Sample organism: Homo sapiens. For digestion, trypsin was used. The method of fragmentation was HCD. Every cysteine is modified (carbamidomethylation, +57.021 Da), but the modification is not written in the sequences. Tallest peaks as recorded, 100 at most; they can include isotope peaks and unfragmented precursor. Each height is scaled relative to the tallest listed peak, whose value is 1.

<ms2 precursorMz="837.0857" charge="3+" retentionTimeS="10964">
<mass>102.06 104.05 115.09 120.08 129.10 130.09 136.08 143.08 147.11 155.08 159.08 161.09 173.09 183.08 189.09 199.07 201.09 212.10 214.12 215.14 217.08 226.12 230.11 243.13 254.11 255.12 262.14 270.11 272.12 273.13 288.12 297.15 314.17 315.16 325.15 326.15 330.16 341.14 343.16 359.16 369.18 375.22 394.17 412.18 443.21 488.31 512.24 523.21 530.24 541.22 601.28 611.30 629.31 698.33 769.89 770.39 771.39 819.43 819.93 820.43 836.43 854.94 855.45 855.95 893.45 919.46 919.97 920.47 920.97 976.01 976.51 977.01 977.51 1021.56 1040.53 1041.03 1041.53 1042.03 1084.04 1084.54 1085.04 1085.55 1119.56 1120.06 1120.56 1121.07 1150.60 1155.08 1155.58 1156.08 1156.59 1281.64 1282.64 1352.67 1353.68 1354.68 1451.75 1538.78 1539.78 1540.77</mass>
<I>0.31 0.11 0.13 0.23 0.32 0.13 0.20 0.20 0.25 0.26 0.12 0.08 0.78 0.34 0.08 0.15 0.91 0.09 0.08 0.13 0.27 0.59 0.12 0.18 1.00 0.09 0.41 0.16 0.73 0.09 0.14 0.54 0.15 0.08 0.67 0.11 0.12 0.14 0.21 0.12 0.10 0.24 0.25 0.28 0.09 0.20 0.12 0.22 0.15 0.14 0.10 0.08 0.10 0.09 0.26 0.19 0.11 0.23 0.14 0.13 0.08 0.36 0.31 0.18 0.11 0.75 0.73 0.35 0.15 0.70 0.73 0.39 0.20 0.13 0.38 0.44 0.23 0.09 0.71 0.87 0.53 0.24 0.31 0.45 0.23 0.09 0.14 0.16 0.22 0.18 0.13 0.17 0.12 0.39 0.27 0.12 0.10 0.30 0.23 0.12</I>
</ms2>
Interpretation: EAAASEIEAVSVAMEKEFELLDK [firm, 99%]
Molecular formula: C109H177N25O40S | Precursor mass error: +1.9 ppm | Bond coverage: 19 of 22 | Organism: Homo sapiens
Fragment matches: 254.11: b3-H2O | 201.09: b2 | 1084.54: y19^2+ M+1 | 173.09: a2 | 919.46: y16^2+ | 919.97: y16^2+ M+1 | 976.51: y17^2+ M+1 | 272.12: b3 | 1084.04: y19^2+ | 976.01: y17^2+ | 325.15: b4-H2O | 1085.04: y19^2+ M+2 | 1120.06: y20^2+ M+1 | 1041.03: y18^2+ M+1 | 262.14: y2 | 1352.67: y11 | 977.01: y17^2+ M+2 | 1040.53: y18^2+ | 854.94: y15^2+ | 920.47: y16^2+ M+2 | 183.08: b2-H2O | 129.10: y1-H2O | 1119.56: y20^2+ | 102.06: a1 | 855.45: y15^2+ M+1 | 1538.78: y13 | 412.18: b5-H2O | 217.08: SE internal | 1353.68: y11 M+1 | 769.89: y13^2+ | 147.11: y1 | 1085.55: y19^2+ M+3 | 375.22: y3 | 819.43: y14^2+ | 1539.78: y13 M+1 | 120.08: imm. F | 1120.56: y20^2+ M+2 | 1041.53: y18^2+ M+2 | 1155.58: y21^2+ M+1 | 343.16: b4 | 143.08: AA internal | 977.51: y17^2+ M+3 | 488.31: y4 | 770.39: y21^3+ | 243.13: EI internal | 1156.08: y21^2+ M+2 | 855.95: y15^2+ M+2 | 1281.64: y10 | 1155.08: y21^2+ | 270.11: ASE-H2O internal | 920.97: y16^2+ M+3 | 199.07: SE-H2O internal | 314.17: IEA internal | 1150.60: y9 | 819.93: y14^2+ M+1 | 541.22: b6-H2O | 288.12: ASE internal | 130.09: y1-NH3 | 115.09: AA-CO internal | 1156.59: y21^2+ M+3 | 1021.56: y8 | 820.43: y14^2+ M+2 | 215.14: EI-CO internal | 159.08: AS internal | 1282.64: y10 M+1 | 1540.77: y13 M+2 | 330.16: SEI internal | 359.16: AASE internal | 230.11: AAS internal | 1354.68: y11 M+2 | 326.15: b4-H2O M+1 | 104.05: imm. M | 893.45: y7 | 1451.75: y12 | 1042.03: y18^2+ M+3 | 255.12: b3-H2O M+1 | 443.21: EIEA internal | 212.10: AAS-H2O internal | 1121.07: y20^2+ M+3 | 273.13: b3 M+1 | 315.16: a4 | 189.09: SE-CO internal | 214.12: AAA internal